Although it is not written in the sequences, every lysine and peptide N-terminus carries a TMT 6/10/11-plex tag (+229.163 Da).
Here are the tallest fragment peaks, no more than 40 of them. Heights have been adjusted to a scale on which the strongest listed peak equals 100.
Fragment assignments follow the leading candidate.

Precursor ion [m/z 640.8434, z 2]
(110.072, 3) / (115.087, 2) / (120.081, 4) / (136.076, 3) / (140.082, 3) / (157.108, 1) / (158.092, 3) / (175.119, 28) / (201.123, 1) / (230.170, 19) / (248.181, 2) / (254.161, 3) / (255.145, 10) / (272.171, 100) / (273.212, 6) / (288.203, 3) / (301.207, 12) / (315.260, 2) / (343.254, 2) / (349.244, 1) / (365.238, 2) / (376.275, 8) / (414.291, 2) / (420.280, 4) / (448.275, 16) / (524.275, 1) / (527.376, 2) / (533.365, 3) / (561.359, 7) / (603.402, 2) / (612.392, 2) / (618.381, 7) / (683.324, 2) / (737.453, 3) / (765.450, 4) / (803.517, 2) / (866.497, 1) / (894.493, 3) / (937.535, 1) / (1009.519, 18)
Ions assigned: 175.12 is y_1+ +R, 272.17 is y_2+ +P, 301.21 is b_1+ +A, 448.28 is b_2+ +F, 561.36 is b_3+ +L, 618.38 is b_4+ +G, 765.45 is b_5+ +F, 894.49 is b_6+ +E, 1009.52 is b_7+ +D, 157.11 is y_1-H2O+, 158.09 is y_1-NH3+, 254.16 is y_2-H2O+, 255.15 is y_2-NH3+, 273.21 is a_1+, 420.28 is a_2+, 533.37 is a_3+, 737.45 is a_5+, 866.50 is a_6+, 120.08 is imm F, 230.17 is whole tag
Rank 1: AFLGFEDPR - 0.99
Modifications: only the fixed ones; Elemental formula: C57[13C]4H90N13[15N]O16; Precursor error: -3.2 ppm; Share of listed intensity explained: 85%; Backbone bonds with an ion: 8 of 8; Protein match: Plectin (PLEC, A0A9L0RSR0); Position in protein: 4585-4593; Residues the ladder does not order: none

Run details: Sample species: Equus caballus. The sample: strain: Warmblood; material: gluteus medius muscle; mixed groups: myofibrillar myopathy and control horses in one TMT10 set; extract: RIPA buffer protein extract, tryptic peptides. Protein cleavage by trypsin. Acquired on Q Exactive HF.